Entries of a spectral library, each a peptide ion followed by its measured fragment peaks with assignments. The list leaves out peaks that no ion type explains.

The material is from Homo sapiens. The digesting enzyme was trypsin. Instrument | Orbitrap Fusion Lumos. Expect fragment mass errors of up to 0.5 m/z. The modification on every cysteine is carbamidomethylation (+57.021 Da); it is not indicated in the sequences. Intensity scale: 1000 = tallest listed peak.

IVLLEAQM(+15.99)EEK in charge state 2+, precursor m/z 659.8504
ion 213.1: 241 (b2)
ion 326.3: 425 (b3)
ion 439.3: 297 (b4)
ion 554.0: 233 (y9^2)
ion 568.4: 503 (b5)
ion 639.6: 885 (b6)
ion 650.8: 324 (precursor-H2O^2)
ion 751.5: 561 (y6)
ion 880.4: 1000 (y7)
ion 881.5: 356 (y7 iso1)
ion 993.4: 425 (y8)
ion 1043.6: 168 (b9)
ion 1106.6: 566 (y9)
ion 1172.6: 367 (b10)
Conf.: almost certain

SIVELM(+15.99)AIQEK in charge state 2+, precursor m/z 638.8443
ion 276.2: 352 (y2)
ion 386.2: 403 (y3-H2O)
ion 404.2: 1000 (y3)
ion 429.3: 335 (b4)
ion 517.4: 411 (y4)
ion 588.3: 528 (y5)
ion 735.4: 293 (y6)
ion 848.5: 441 (y7)
ion 855.5: 209 (b8-H2O)
ion 873.6: 449 (b8)
ion 874.5: 243 (b8 iso1)
ion 977.5: 263 (y8)
ion 978.5: 163 (y8 iso1)
ion 1076.6: 533 (y9)
Conf.: almost certain

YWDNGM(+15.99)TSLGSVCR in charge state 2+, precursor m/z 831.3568
ion 322.2: 614 (a2)
ion 350.3: 408 (b2)
ion 434.3: 501 (y3)
ion 521.3: 598 (y4)
ion 578.2: 928 (y5)
ion 579.2: 327 (y5 iso1)
ion 691.4: 569 (y6)
ion 778.5: 1000 (y7)
ion 779.5: 338 (y7 iso1)
ion 879.4: 644 (y8)
ion 1026.5: 270 (y9)
ion 1066.5: 522 (b9-H2O or y10-NH3)
ion 1083.6: 597 (y10)
Conf.: almost certain

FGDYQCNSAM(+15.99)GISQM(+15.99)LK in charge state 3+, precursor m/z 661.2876
ion 320.2: 29 (b3)
ion 407.3: 53 (y3)
ion 470.3: 165 (y8^2)
ion 483.2: 40 (b4)
ion 486.8: 27 (b8^2)
ion 505.7: 37 (y9^2)
ion 522.3: 29 (b9^2)
ion 535.3: 170 (y4)
ion 536.4: 49 (y4 iso1)
ion 549.4: 41 (y10^2)
ion 595.9: 137 (b10^2)
ion 606.4: 51 (y11^2)
ion 611.3: 165 (b5)
ion 612.3: 48 (b5 iso1)
ion 622.4: 1000 (y5)
ion 623.4: 271 (y5 iso1)
ion 686.6: 83 (y12^2)
ion 735.4: 78 (y6)
ion 750.5: 40 (y13^2)
ion 771.3: 70 (b6)
ion 772.2: 27 (b6 iso1)
ion 792.5: 363 (y7)
ion 793.4: 148 (y7 iso1)
ion 885.4: 67 (b7)
ion 939.5: 194 (y8)
ion 940.5: 86 (y8 iso1)
ion 954.4: 49 (b8-H2O)
ion 972.4: 42 (b8)
ion 1025.4: 38 (b9-H2O)
ion 1026.4: 58 (b9-NH3)
ion 1043.4: 156 (b9)
ion 1044.4: 66 (b9 iso1)
ion 1190.5: 48 (b10)
ion 1191.4: 30 (b10 iso1)
ion 1247.5: 135 (b11)
ion 1248.5: 78 (b11 iso1)
Conf.: almost certain